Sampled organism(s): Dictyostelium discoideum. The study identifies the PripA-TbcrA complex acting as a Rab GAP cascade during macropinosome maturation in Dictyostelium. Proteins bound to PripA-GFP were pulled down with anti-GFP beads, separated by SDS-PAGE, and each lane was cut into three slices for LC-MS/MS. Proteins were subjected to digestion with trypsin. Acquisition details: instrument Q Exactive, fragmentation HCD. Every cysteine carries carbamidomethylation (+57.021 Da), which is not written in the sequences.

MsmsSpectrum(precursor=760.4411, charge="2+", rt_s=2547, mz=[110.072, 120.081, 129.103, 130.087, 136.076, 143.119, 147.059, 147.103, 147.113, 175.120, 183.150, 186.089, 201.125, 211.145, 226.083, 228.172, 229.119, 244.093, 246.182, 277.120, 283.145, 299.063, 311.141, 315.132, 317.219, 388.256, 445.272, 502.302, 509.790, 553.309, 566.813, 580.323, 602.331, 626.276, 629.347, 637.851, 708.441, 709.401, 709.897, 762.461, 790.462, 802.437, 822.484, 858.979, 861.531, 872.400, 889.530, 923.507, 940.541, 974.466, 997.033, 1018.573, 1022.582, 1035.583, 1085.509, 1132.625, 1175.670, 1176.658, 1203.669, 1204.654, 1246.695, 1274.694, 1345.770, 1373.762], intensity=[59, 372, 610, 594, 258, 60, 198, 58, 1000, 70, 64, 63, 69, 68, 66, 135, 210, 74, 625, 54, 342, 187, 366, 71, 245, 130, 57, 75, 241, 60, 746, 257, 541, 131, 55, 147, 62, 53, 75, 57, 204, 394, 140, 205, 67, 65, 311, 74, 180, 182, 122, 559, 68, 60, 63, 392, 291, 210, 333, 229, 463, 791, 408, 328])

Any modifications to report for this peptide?
Nope.

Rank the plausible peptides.
FYIRPIVENAAVK [confident, 99%]

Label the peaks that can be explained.
120.081 (imm F), 129.103 (y(1)-18), 130.087 (y(1)-17), 136.076 (imm Y), 147.113 (y(1)), 183.150 (int(PI-28)), 186.089 (int(NA)), 201.125 (int(VE-28)), 211.145 (int(PI)), 226.083 (int(EN-18)), 228.172 (y(2)-18), 229.119 (int(VE)), 244.093 (int(EN)), 246.182 (y(2)), 283.145 (a(2)), 311.141 (b(2)), 315.132 (int(ENA)), 317.219 (y(3)), 388.256 (y(4)), 445.272 (b(7)^2), 502.302 (y(5)), 509.790 (b(8)^2), 566.813 (b(9)^2), 580.323 (b(4)), 602.331 (b(10)^2), 629.347 (b(11)-17^2), 637.851 (b(11)^2), 790.462 (b(6)), 889.530 (b(7)), 940.541 (y(9)), 1018.573 (b(8)), 1132.625 (b(9)), 1203.669 (b(10)), 1246.695 (a(11)), 1274.694 (b(11)), 1345.770 (a(12)), 1373.762 (b(12))